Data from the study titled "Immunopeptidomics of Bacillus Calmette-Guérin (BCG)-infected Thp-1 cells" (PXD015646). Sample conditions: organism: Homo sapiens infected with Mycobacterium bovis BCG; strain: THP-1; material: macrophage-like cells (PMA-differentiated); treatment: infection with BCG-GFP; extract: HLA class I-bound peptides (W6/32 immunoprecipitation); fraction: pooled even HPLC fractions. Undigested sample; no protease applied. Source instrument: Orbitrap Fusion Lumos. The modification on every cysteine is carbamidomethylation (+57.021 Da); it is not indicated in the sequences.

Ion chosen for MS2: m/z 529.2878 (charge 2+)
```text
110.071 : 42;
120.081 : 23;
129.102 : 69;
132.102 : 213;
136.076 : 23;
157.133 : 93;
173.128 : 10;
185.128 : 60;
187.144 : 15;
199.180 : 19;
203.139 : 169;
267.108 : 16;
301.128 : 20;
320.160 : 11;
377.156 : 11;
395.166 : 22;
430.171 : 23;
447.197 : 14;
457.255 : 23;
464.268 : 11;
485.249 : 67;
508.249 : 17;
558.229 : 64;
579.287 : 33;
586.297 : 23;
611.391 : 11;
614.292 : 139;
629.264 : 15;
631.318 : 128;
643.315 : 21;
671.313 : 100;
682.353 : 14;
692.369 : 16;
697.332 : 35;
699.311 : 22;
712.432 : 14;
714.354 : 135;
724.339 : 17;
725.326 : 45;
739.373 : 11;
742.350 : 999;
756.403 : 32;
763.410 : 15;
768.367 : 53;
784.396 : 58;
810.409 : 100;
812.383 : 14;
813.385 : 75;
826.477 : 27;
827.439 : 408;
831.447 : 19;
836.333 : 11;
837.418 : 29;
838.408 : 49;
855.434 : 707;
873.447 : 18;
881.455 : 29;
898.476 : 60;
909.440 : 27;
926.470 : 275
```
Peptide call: ALYHEQLAL
Certainty: near certain
PTMs: none; Chemical formula: C49H76N12O14; Precursor error: +0.6 ppm; Matched intensity: 79%; Bond coverage: 6 of 8; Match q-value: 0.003; Protein match: Small subunit processome component 20 homolog (UTP20, O75691)
Marked peaks:
```text
110.071 : 42 immonium H;
120.081 : 23 n/a;
129.102 : 69 n/a;
132.102 : 213 y1+;
136.076 : 23 immonium Y;
157.133 : 93 a2+;
173.128 : 10 n/a;
185.128 : 60 b2+;
187.144 : 15 n/a;
199.180 : 19 n/a;
203.139 : 169 y2+;
267.108 : 16 internal HE;
301.128 : 20 internal YH;
320.160 : 11 n/a;
377.156 : 11 internal HEQ-H2O;
395.166 : 22 internal HEQ;
430.171 : 23 internal YHE;
447.197 : 14 n/a;
457.255 : 23 a4+;
464.268 : 11 n/a;
485.249 : 67 b4+;
508.249 : 17 internal HEQL;
558.229 : 64 internal YHEQ;
579.287 : 33 n/a;
586.297 : 23 a5+;
611.391 : 11 n/a;
614.292 : 139 b5+;
629.264 : 15 n/a;
631.318 : 128 n/a;
643.315 : 21 n/a;
671.313 : 100 n/a;
682.353 : 14 n/a;
692.369 : 16 y6-H2O+;
697.332 : 35 n/a;
699.311 : 22 n/a;
712.432 : 14 n/a;
714.354 : 135 a6+;
724.339 : 17 b6-H2O+;
725.326 : 45 b6-NH3+;
739.373 : 11 n/a;
742.350 : 999 b6+;
756.403 : 32 n/a;
763.410 : 15 n/a;
768.367 : 53 n/a;
784.396 : 58 n/a;
810.409 : 100 n/a;
812.383 : 14 n/a;
813.385 : 75 n/a;
826.477 : 27 n/a;
827.439 : 408 a7+;
831.447 : 19 n/a;
836.333 : 11 n/a;
837.418 : 29 b7-H2O+;
838.408 : 49 b7-NH3+;
855.434 : 707 b7+;
873.447 : 18 y7+;
881.455 : 29 n/a;
898.476 : 60 a8+;
909.440 : 27 b8-NH3+;
926.470 : 275 b8+
```